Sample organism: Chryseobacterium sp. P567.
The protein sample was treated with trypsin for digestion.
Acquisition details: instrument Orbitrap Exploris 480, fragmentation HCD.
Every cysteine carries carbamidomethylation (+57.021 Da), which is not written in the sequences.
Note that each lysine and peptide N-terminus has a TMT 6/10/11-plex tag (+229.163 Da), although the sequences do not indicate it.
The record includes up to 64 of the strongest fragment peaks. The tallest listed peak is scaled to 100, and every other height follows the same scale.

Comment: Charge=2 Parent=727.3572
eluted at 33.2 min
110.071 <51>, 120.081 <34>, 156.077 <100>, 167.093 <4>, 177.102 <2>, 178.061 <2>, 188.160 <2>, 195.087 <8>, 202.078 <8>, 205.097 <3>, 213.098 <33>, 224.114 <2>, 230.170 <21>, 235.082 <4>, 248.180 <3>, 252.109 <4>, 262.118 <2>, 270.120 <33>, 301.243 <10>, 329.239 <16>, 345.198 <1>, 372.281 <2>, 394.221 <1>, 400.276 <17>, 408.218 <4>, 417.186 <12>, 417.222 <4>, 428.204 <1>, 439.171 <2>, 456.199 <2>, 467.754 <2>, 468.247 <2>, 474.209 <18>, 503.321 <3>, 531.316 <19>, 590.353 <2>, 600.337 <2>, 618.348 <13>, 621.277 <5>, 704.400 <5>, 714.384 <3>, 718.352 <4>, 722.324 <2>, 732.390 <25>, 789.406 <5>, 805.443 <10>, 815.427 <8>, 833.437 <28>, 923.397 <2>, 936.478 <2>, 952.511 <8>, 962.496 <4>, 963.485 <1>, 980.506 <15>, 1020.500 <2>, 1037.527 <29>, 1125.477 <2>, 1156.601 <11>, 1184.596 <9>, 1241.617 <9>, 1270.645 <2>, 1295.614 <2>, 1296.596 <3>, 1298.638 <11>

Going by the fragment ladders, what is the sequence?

Converting the precursor at m/z 727.3572 (2+) to neutral mass gives 1452.700 Da.

Here is the y series, read from the C-terminus and starting from water plus a proton (19.018):
y1 156.077: +137.059 = H
y2 213.098: +57.021 = G
y3 270.120: +57.022 = G
y4 417.186: +147.066 = F
y5 474.209: +57.023 = G
y6 621.277: +147.068 = F
y7 722.324: +101.047 = T
y9 923.397: +201.073 = tentatively N + S, order unknown
y11 1125.477: +202.080 = tentatively A + M, or T + T, order unknown
Step from the last y ion to MH+: 328.23 = V with the terminal +229.16

From a start of one proton (1.007), the b ions read from the N-terminal end:
b1 329.239: +328.232 = V with the terminal +229.16
b2 400.276: +71.037 = A
b3 531.316: +131.040 = M
b4 618.348: +87.032 = S
b5 732.390: +114.042 = N
b6 833.437: +101.047 = T
b7 980.506: +147.069 = F
b8 1037.527: +57.021 = G
b9 1184.596: +147.069 = F
b10 1241.617: +57.021 = G
b11 1298.638: +57.021 = G
Interval from the last b ion to the full peptide (MH+ less H2O): 137.06 = H

The match is VAMSNTFGFGGH (calculated mass 1452.702 Da).

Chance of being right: 99%
Peak identities:
m/z 110.071: H immonium
m/z 120.081: F immonium
m/z 156.077: y1+
m/z 177.102: internal-FG-CO
m/z 195.087: y2-H2O+
m/z 205.097: internal-FG
m/z 213.098: y2+
m/z 230.170: intact tag
m/z 252.109: y3-H2O+
m/z 262.118: internal-GFG
m/z 270.120: y3+
m/z 301.243: a1+
m/z 329.239: b1+
m/z 372.281: a2+
m/z 400.276: b2+
m/z 417.186: y4+
m/z 474.209: y5+
m/z 503.321: a3+
m/z 531.316: b3+
m/z 590.353: a4+
m/z 600.337: b4-H2O+
m/z 618.348: b4+
m/z 621.277: y6+
m/z 704.400: a5+
m/z 714.384: b5-H2O+
m/z 718.352: precursor-H2O++
m/z 722.324: y7+
m/z 732.390: b5+
m/z 805.443: a6+
m/z 815.427: b6-H2O+
m/z 833.437: b6+
m/z 923.397: y9+
m/z 952.511: a7+
m/z 962.496: b7-H2O+
m/z 963.485: b7-NH3+
m/z 980.506: b7+
m/z 1020.500: b8-NH3+
m/z 1037.527: b8+
m/z 1125.477: y11+
m/z 1156.601: a9+
m/z 1184.596: b9+
m/z 1241.617: b10+
m/z 1270.645: a11+
m/z 1298.638: b11+